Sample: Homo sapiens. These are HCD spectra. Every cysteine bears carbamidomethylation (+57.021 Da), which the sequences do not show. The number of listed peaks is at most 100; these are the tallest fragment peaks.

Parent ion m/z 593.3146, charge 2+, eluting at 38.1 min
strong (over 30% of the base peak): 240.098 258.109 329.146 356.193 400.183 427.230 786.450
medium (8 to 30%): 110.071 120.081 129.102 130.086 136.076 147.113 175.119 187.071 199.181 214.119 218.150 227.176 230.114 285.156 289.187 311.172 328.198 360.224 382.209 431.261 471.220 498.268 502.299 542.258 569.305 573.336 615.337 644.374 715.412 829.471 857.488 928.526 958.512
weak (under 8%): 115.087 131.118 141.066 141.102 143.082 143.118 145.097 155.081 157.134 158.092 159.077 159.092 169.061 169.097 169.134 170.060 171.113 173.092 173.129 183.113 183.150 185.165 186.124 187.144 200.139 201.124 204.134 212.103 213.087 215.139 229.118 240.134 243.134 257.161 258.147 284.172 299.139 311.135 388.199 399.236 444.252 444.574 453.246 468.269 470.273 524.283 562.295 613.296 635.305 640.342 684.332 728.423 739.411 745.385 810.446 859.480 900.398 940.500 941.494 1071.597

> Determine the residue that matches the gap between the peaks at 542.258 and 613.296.
gap=71.038; residue=alanine (A); residue mass=71.037

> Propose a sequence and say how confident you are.
1. (carb)-ADVAAAAAAAAAAK - very strong, 98%

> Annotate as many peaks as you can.
| m/z | ion |
|---|---|
| 147.11 | y1 +K |
| 218.15 | y2 +A |
| 289.19 | y3 +A |
| 360.22 | y4 +A |
| 431.26 | y5 +A |
| 502.30 | y6 +A |
| 573.34 | y7 +A |
| 644.37 | y8 +A |
| 715.41 | y9 +A |
| 786.45 | y10 +A |
| 857.49 | y11 +A |
| 329.15 | b3 +(carb)-ADV |
| 400.18 | b4 +A |
| 471.22 | b5 +A |
| 542.26 | b6 +A |
| 613.30 | b7 +A |
| 684.33 | b8 +A |
| 129.10 | y1-18 |
| 130.09 | y1-17 |
| 200.14 | y2-18 |
| 201.12 | y2-17 |
| 311.14 | b3-18 |
| 214.12 | int AAA |
| 285.16 | int AAAA |

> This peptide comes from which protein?
LIM/homeobox protein Lhx2 (LHX2, P50458), residues 184 to 197.

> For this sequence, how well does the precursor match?
Calculated m/z: 593.3148; error: -0.3 ppm.

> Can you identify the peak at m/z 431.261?
The peak at m/z 431.261 belongs to y5, i.e. the last 5 residues (AAAAK), charge 1+.